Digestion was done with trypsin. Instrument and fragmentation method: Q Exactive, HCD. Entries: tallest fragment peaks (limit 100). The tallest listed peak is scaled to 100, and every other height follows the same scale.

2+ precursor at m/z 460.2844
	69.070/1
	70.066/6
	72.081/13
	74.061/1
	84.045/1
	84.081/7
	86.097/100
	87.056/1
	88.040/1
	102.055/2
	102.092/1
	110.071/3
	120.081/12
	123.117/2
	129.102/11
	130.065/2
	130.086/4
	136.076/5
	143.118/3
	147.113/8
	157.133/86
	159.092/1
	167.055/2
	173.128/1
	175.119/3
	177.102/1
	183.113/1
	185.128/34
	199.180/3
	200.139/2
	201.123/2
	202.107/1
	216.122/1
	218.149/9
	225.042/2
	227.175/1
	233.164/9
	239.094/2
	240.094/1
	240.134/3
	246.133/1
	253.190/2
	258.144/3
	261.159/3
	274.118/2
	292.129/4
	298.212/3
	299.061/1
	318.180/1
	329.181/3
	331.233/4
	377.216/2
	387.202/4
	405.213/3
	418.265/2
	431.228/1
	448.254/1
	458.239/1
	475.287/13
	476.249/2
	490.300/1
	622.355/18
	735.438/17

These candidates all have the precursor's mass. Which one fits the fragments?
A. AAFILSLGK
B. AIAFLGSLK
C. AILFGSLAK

Candidate C, AILFGSLAK. Matching the b and y ions to the spectrum gives 1 for A, 3 for B and 9 for C.

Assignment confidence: confident, 99%
Marked peaks: y1 (147.113) | y2 (218.149) | y3 (331.233) | y4 (418.265) | y5 (475.287) | y6 (622.355) | y7 (735.438) | b2 (185.128) | b3 (298.212) | y1-H2O (129.102) | y1-NH3 (130.086) | y2-H2O (200.139) | y2-NH3 (201.123) | a2 (157.133) | internal-IL-CO (199.180) | internal-IL (227.175) | internal-LF-CO (233.164) | internal-GSL-H2O (240.134) | internal-GSL (258.144) | internal-LF (261.159) | internal-FGS-H2O (274.118) | internal-FGS (292.129) | internal-LFG (318.180) | internal-GSLA (329.181) | internal-LFGS (405.213) | imm. K-NH3 (84.081) | imm. L/I (86.097) | imm. F (120.081)